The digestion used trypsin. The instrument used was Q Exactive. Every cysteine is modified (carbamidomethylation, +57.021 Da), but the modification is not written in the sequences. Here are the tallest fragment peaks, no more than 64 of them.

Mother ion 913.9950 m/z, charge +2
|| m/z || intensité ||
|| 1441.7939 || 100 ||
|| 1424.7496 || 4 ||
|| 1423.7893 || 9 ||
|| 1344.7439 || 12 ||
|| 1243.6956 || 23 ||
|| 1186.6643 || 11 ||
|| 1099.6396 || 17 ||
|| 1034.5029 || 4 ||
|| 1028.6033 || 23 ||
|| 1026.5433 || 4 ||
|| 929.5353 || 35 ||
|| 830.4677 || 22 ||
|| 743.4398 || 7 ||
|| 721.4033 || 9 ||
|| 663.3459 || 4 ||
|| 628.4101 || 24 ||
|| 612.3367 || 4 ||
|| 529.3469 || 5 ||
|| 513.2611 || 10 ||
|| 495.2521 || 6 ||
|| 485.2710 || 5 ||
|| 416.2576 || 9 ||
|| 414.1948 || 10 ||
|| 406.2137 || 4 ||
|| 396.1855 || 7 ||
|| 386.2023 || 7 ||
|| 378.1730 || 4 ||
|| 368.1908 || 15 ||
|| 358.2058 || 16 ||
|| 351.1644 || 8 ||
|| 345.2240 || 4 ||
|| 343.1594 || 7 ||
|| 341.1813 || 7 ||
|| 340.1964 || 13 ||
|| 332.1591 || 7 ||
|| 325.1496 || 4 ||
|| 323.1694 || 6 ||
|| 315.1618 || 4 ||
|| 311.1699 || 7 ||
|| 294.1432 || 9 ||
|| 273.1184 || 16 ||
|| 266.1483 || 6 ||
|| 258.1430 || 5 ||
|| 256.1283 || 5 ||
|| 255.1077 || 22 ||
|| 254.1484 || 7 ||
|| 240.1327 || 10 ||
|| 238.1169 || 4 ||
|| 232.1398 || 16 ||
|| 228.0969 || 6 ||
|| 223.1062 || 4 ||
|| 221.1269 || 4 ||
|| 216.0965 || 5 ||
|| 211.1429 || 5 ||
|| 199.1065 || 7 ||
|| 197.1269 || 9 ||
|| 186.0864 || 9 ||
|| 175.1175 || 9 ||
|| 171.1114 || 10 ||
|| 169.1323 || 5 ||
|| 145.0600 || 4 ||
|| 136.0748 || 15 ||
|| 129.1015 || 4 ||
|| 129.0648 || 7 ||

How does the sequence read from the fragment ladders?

A precursor at m/z 913.9950 with charge 2+ means a neutral mass of 1825.975 Da.

y series, reading in from the C-terminus, initial value water plus a proton (19.018):
y1 175.1175: +156.0997 = R
y2 232.1398: +57.0223 = G
y3 345.2240: +113.0842 = L/I
y4 416.2576: +71.0336 = A
y5 529.3469: +113.0893 = L/I
y6 628.4101: +99.0632 = V
y7 743.4398: +115.0297 = D
y8 830.4677: +87.0279 = S
y9 929.5353: +99.0676 = V
y10 1028.6033: +99.0680 = V
y11 1099.6396: +71.0363 = A
y12 1186.6643: +87.0247 = S
y13 1243.6956: +57.0313 = G
y14 1344.7439: +101.0483 = T
y15 1441.7939: +97.0500 = P
Intact peptide (MH+) less the final y ion: 385.19 = a gap of unknown composition

b ladder as read from the N-terminus, with a proton (1.007) as the base:
b? 129.0648: +128.0575 = a gap that could be Q, or A + G
b? 186.0864: +57.0216 = G
b? 273.1184: +87.0320 = S
b? 386.2023: +113.0839 = L/I

These singly charged ions give only part of the sequence: [gap 128.0575]GSLPTGSAVVSDVLALGR. Any L could be I.

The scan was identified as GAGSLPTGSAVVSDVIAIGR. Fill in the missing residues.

Gap 128.0575 -> GA (128.059)
Whole peptide: calculated 1825.990 Da, measured 1825.975.

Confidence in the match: confident, 99%
Assigned peaks: 129.0648 (b2), 145.0600 (internal GS), 171.1114 (internal AV), 175.1175 (y1), 186.0864 (b3), 199.1065 (internal PT), 211.1429 (internal LP), 216.0965 (internal AGS), 232.1398 (y2), 238.1169 (internal PTG-H2O), 240.1327 (internal GSL-H2O), 255.1077 (b4-H2O), 256.1283 (internal PTG), 258.1430 (internal GSL), 273.1184 (b4), 343.1594 (internal PTGS), 345.2240 (y3), 358.2058 (a5), 368.1908 (b5-H2O), 386.2023 (b5), 414.1948 (internal PTGSA), 416.2576 (y4), 513.2611 (internal PTGSAV), 529.3469 (y5), 628.4101 (y6), 721.4033 (y15++), 743.4398 (y7), 830.4677 (y8), 929.5353 (y9), 1028.6033 (y10), 1099.6396 (y11), 1186.6643 (y12), 1243.6956 (y13), 1344.7439 (y14), 1423.7893 (y15-H2O), 1441.7939 (y15)